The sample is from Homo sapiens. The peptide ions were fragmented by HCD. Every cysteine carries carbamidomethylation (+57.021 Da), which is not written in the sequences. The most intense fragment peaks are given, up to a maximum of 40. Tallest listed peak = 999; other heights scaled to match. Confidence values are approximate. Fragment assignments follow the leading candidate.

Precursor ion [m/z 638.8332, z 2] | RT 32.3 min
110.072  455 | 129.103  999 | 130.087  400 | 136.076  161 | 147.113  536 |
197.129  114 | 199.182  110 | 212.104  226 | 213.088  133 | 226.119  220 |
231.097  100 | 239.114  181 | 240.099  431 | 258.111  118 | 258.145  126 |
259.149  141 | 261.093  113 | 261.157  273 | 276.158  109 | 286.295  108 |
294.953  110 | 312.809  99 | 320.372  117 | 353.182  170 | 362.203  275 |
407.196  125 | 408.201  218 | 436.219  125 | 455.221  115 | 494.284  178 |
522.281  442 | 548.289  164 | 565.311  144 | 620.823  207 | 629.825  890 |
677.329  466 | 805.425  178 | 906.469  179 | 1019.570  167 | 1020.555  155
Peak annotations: 147.113 y1 +K, 261.157 y2 +N, 362.203 y3 +T, 548.289 y4 +W, 677.329 y5 +E, 805.425 y6 +K, 906.469 y7 +T, 1019.570 y8 +L, 258.111 b2 +QE, 129.103 y1-H2O, 130.087 y1-NH3, 240.099 b2-H2O, 353.182 b3-H2O, 455.221 b4-NH3, 629.825 p-H2O++, 258.145 int KE
Likeliest peptide: QELTKEWTNK
Estimated confidence: 99%
PTMs: none
Theoretical neutral mass: 1275.6459 Da
Bond coverage: 8 of 9
Order not fixed by the main ion series: Q1-E2